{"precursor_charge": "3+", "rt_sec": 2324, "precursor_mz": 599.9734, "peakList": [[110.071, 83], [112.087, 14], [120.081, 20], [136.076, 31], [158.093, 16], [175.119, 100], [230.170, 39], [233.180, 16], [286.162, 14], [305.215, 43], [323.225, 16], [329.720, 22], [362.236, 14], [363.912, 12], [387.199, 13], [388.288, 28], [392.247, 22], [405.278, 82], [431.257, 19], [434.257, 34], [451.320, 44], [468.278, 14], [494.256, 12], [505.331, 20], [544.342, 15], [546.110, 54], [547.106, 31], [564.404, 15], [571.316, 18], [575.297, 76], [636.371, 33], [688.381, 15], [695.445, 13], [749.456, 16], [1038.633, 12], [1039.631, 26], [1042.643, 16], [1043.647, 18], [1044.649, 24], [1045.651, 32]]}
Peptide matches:
- [TMTpro]-YVEDEMARLPDR | fairly confident, 90%
Bond coverage: 4 of 11
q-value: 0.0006
Protein's organism: Homo sapiens
Neutral mass: 1796.898 Da
Residues whose order the peaks leave open: V2-D4, E5-L9, P10-D11
Peak identities:
112.087,Imm-R-NH3
136.076,Imm-Y
158.093,y1-NH3
175.119,y1
305.215,tag ion
387.199,y3
468.278,b1
494.256,y8++

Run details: The material is from Homo sapiens. Sample details: strain: LNCaP; material: nuclear lysate. Digestion enzyme: trypsin. Data were collected with HCD fragmentation on Orbitrap Exploris 480.